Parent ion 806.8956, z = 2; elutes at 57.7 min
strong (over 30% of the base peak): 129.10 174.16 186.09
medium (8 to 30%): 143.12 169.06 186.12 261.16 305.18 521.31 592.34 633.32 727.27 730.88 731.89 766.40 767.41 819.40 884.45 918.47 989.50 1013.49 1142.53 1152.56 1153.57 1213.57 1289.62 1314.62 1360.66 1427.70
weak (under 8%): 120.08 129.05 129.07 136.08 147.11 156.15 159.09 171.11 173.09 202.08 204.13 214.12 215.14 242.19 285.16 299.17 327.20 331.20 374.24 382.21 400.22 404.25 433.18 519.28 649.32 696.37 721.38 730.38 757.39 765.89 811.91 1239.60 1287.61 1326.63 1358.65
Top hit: GQITAEEYEAFINK, probability 0.99
Theoretical neutral mass: 1611.7781 Da; Error: -0.9 ppm; Matched intensity: 40%; Cleavages seen: 12 of 13; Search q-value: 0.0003; Protein: 5-methyltetrahydropteroyltriglutamate--homocysteine methyltransferase (MET6, P82610); Measured neutral mass: 1611.777 Da; Order not fixed by the main ion series: G1-Q2
Identified fragments: {"imm F": 120.08, "y1-H2O": 129.10, "imm Y": 136.08, "y1": 147.11, "b2-NH3": 169.06, "b2": 186.09, "y2": 261.16, "b3": 299.17, "y3": 374.24, "b4-H2O": 382.21, "b4": 400.22, "y4": 521.31, "y5": 592.34, "y6": 721.38, "y7": 884.45, "y8": 1013.49, "y9": 1142.53, "y10": 1213.57, "y11": 1314.62, "y12": 1427.70}

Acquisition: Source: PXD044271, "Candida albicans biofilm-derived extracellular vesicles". Source organism: Candida albicans. Proteomic identification of proteins carried by extracellular vesicles isolated from 48-h biofilms of Candida albicans, used to study the vesicles' roles in caspofungin tolerance, biofilm detachment and proteolytic activity. The deposited run covers vesicles from strain SC5314. Digestion enzyme: trypsin. The spectra were recorded on Q Exactive HF.